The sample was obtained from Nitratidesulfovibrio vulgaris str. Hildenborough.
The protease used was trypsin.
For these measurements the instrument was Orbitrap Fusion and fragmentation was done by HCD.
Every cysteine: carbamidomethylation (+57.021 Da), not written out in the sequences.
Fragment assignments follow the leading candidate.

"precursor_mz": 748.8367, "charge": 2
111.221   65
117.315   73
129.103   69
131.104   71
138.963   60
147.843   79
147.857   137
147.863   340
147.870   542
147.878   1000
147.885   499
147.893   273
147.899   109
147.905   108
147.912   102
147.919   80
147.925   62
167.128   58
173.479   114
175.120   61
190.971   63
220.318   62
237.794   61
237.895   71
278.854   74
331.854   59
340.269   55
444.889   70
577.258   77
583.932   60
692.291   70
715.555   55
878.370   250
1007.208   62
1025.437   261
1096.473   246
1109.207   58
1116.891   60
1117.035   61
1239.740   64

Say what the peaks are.
| m/z | ion |
|---|---|
| 175.120 | y1 |
| 577.258 | y5 |
| 692.291 | y6 |
| 878.370 | y7 |
| 1025.437 | y8 |
| 1096.473 | y9 |

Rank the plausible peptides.
ADLTAFWDEGTDR
Match confidence: secure